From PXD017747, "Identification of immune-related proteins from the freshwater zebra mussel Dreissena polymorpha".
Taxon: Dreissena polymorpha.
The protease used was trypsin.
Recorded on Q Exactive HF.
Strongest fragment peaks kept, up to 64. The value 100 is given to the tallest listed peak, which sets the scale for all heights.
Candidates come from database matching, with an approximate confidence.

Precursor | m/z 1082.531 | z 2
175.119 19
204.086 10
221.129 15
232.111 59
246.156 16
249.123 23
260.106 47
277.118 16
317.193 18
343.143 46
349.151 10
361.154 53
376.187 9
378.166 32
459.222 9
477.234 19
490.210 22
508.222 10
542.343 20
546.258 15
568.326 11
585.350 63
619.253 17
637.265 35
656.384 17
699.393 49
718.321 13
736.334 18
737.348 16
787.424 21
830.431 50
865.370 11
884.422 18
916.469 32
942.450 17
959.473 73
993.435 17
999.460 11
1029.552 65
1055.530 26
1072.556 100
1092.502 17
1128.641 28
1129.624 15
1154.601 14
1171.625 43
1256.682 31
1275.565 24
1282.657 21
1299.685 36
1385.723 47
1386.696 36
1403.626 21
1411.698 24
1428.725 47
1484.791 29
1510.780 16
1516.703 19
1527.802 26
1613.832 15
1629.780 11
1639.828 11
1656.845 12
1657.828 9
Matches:
#1 C[+57.0215]VTFEVEQVIEMNPK[+43.0058]AAR (strong)
Mods: carbamidomethylation on C1 and carbamylation on K15
Calculated mass: 2163.0453 Da
Share of listed intensity explained: 68%
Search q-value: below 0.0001
Precursor neutral mass: 2163.047 Da
Peak annotations:
m/z 175.119: y1
m/z 221.129: int TF-CO
m/z 232.111: a2
m/z 246.156: y2
m/z 249.123: int TF
m/z 260.106: b2
m/z 277.118: int FE
m/z 317.193: y3
m/z 343.143: b3-H2O
m/z 361.154: b3
m/z 376.187: int FEV
m/z 378.166: int TFE
m/z 477.234: int VTFE
m/z 490.210: b4-H2O
m/z 508.222: b4
m/z 568.326: y5-NH3
m/z 585.350: y5
m/z 619.253: b5-H2O
m/z 637.265: b5
m/z 699.393: y6
m/z 718.321: b6-H2O
m/z 736.334: b6
m/z 830.431: y7
m/z 865.370: b7
m/z 942.450: y8-NH3
m/z 959.473: y8
m/z 993.435: b8
m/z 1055.530: y9-NH3
m/z 1072.556: y9
m/z 1092.502: b9
m/z 1154.601: y10-NH3
m/z 1171.625: y10
m/z 1282.657: y11-NH3
m/z 1299.685: y11
m/z 1411.698: y12-NH3
m/z 1428.725: y12
m/z 1510.780: y13-NH3
m/z 1527.802: y13
m/z 1656.845: y14